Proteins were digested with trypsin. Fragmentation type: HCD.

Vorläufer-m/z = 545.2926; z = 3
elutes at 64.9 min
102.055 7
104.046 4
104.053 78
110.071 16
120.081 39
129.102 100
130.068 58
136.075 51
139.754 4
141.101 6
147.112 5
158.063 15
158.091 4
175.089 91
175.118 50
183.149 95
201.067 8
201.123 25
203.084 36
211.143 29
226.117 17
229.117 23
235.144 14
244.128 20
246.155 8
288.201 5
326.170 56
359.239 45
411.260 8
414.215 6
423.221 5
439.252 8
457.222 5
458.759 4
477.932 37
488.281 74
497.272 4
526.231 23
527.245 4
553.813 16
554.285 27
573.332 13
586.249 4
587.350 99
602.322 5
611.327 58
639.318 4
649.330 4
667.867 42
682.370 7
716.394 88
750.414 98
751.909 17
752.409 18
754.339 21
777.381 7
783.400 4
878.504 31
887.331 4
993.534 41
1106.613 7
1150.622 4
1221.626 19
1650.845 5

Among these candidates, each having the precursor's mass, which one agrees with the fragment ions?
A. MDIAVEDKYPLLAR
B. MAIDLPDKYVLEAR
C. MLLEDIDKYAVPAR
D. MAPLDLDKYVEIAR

Choose D, MAPLDLDKYVEIAR. Matched b and y ions by option: 5 for A, 11 for B, 3 for C and 16 for D.

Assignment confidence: 0.99
Assignments: y_1 175.118; y_2 246.155; y_3 359.239; y_4 488.281; y_5 587.350; y_6 750.414; y_7 878.504; y_8 993.534; y_8++ 497.272; y_9 1106.613; y_9++ 553.813; y_10++ 611.327; y_11++ 667.867; y_12++ 716.394; y_12+++ 477.932; y_13++ 751.909; b_2 203.084; y_1-NH3 158.091; y_10-H2O++ 602.322; a_2 175.089; internal-PL-CO 183.149; internal-LD-CO 201.123; internal-PL 211.143; internal-LD 229.117; internal-DK 244.128; internal-PLD 326.170; internal-PLDL 439.252; internal-PLDLDK 682.370; immonium E 102.055; immonium M 104.053; immonium Y 136.075; y_13++ isotope 752.409